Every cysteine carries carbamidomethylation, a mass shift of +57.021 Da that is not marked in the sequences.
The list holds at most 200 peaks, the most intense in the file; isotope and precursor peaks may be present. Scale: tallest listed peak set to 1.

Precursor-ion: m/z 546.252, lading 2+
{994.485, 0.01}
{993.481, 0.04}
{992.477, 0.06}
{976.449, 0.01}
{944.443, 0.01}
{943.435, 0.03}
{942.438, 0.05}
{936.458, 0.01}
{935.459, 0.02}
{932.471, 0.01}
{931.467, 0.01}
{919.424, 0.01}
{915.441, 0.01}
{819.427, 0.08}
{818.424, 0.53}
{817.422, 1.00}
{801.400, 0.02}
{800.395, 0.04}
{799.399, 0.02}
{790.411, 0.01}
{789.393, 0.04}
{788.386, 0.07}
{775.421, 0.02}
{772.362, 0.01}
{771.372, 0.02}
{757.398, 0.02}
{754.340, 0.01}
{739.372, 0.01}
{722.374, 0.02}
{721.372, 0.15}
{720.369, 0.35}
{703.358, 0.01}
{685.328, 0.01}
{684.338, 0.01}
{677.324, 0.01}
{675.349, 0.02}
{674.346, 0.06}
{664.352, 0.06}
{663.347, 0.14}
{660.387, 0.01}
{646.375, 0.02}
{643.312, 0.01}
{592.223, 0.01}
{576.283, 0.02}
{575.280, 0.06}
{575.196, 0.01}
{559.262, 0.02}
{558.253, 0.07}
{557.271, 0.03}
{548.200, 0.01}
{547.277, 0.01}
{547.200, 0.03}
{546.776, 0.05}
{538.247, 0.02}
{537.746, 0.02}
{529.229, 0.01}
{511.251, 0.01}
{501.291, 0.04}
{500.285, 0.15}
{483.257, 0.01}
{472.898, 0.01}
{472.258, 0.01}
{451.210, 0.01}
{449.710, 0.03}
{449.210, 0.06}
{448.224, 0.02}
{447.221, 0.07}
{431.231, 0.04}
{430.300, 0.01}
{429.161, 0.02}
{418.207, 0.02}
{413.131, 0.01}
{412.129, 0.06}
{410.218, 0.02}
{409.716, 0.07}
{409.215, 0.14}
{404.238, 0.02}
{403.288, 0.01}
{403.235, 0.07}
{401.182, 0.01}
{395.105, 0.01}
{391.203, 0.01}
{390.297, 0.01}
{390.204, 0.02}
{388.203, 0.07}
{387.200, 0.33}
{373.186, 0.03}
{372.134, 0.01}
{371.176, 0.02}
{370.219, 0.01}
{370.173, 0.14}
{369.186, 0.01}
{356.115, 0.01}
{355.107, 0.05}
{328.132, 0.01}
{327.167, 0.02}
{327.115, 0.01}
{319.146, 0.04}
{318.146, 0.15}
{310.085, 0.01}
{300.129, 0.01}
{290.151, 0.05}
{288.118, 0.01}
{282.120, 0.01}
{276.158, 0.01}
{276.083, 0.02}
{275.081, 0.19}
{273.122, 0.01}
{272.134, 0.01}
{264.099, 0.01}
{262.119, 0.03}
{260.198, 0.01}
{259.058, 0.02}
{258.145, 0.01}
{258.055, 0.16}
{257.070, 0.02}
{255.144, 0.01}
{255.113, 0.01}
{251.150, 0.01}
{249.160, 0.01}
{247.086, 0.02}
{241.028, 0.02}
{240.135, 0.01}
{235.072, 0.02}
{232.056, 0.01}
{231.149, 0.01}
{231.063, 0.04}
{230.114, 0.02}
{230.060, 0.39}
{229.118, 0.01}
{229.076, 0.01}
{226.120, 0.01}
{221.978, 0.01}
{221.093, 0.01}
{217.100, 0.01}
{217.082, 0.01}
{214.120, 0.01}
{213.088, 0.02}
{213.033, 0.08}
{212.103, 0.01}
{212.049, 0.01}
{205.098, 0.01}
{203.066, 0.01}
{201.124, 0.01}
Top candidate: CNPGYIPDR
Confidence in the match: 99%
Molecular formula: C46H70N14O15S
Calculated mass: 1090.4866 Da
Protein match: EGF-like domain-containing protein (LOC113523011, A0A6J3C0D9)
Taxon: Galleria mellonella
Measured neutral mass: 1090.489 Da
Order taken from the database: P7-R9
Explained peaks: {"212.103": "internal NP", "213.088": "internal PD", "221.093": "internal GY", "247.086": "a2", "257.070": "b2-18", "258.055": "b2-17", "259.058": "b2-17 isotope", "272.134": "y2-18", "273.122": "y2-17", "275.081": "b2", "276.083": "b2 isotope", "318.146": "internal PGY", "319.146": "internal PGY isotope", "355.107": "b3-17", "369.186": "y3-18", "370.173": "y3-17", "371.176": "y3-17 isotope", "372.134": "b3", "387.200": "y3", "388.203": "y3 isotope", "409.215": "y7(2+)", "409.716": "y7(2+) isotope", "410.218": "y7(2+) 2nd isotope", "412.129": "b4-17", "413.131": "b4-17 isotope", "429.161": "b4", "431.231": "internal PGYI", "483.257": "y4-17", "500.285": "y4", "501.291": "y4 isotope", "575.196": "b5-17", "592.223": "b5", "643.312": "internal PGYIPD", "663.347": "y5", "664.352": "y5 isotope", "720.369": "y6", "721.372": "y6 isotope", "722.374": "y6 2nd isotope", "800.395": "y7-17", "801.400": "y7-17 isotope", "817.422": "y7", "818.424": "y7 isotope", "819.427": "y7 2nd isotope", "931.467": "y8", "932.471": "y8 isotope"}
Probable second peptide in the scan: VGFNVQGNEK, charge 2, m/z 546.28; its peaks: y2 276.158, b4 418.207, y4 447.221, y5 575.280, y6 674.346, y7 788.386, y8 935.459, y9 992.477

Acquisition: Taxonomy: Galleria mellonella. Conditions of this sample: material: saliva; time: larva; medium: beeswax. The protein sample was treated with trypsin for digestion. Instrument | Q Exactive HF.